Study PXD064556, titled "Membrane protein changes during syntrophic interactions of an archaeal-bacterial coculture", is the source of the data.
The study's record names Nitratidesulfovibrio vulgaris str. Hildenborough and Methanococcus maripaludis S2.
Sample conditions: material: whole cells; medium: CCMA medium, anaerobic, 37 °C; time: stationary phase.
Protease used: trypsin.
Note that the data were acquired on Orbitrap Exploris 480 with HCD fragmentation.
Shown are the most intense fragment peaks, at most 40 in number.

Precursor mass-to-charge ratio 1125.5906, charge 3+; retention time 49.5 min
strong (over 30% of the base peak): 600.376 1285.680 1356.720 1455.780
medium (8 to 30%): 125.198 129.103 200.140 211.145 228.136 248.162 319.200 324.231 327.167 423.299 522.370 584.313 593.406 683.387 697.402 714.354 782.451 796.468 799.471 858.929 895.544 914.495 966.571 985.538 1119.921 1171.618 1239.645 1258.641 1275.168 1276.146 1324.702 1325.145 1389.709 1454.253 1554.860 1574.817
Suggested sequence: VVGSPIFIDGFTALGANPTQMSWADAQPALATK (high)
Monoisotopic mass: 3373.7017 Da
Share of listed intensity explained: 26%
Cleavages seen: 8 of 32
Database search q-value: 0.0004
Protein match: TRAP transporter solute receptor DctP (dctP, Q72E72)
Residues: 172-204
Neutral mass: 3373.750 Da
Labelled peaks:
- y6+, 600.376
- b10+, 985.538
- y3+, 319.200
- y12+, 1258.641
- y9+, 914.495
- y11+, 1171.618
- int. PTQ, 327.167
- y8+, 799.471
- y1-H2O+, 129.103
- y8-NH3+, 782.451
- y2+, 248.162
Apparently also in the isolation window: MELPILVVAPDTAEQVSAIVR (2+), giving b5+ 584.313, b6+ 697.402, b7+ 796.468, b9+ 966.571, y12+ 1285.680, y13+ 1356.720, y14+ 1455.780, y15+ 1554.860